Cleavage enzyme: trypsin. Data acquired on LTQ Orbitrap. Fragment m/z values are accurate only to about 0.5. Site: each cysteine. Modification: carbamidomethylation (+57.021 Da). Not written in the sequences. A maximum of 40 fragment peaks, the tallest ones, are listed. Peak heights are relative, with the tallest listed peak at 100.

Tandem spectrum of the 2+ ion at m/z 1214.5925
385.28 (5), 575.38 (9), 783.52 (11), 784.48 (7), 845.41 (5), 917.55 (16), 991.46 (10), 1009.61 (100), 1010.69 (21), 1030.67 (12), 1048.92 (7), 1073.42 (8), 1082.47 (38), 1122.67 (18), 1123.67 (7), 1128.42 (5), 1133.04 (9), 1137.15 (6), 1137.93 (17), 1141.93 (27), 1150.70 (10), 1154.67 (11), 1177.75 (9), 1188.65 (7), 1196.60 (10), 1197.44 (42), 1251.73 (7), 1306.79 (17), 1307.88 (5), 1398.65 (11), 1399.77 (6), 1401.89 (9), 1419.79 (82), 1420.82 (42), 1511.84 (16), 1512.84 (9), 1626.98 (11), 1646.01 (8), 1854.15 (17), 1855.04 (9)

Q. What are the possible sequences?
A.
* HQHGDKVDIFEIPETGEYSVK	99%

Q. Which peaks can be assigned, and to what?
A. 385.28 b3-H2O, 575.38 b5, 783.52 y7, 917.55 b8, 1009.61 y9, 1010.69 y9 M+1, 1030.67 b9, 1082.47 y19^2, 1122.67 y10, 1123.67 y10 M+1, 1137.15 y20-H2O^2, 1141.93 b20^2, 1177.75 b10, 1251.73 y11, 1306.79 b11, 1307.88 b11 M+1, 1398.65 y12, 1399.77 y12 M+1, 1401.89 b12-H2O, 1419.79 b12, 1420.82 b12 M+1, 1511.84 y13, 1512.84 y13 M+1, 1626.98 y14, 1646.01 b14, 1854.15 y16, 1855.04 y16 M+1

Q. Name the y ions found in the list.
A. y7, y9, y10, y11, y12, y13, y14, y16 and y19.

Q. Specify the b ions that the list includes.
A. b5, b8, b9, b10, b11, b12, b14 and b20.

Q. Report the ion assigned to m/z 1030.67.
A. The ion b9 accounts for m/z 1030.67: the first 9 residues (HQHGDKVDI), charge 1+.

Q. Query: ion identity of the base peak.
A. m/z 1009.61, ion y9, the last 9 residues (PETGEYSVK), charge 1+.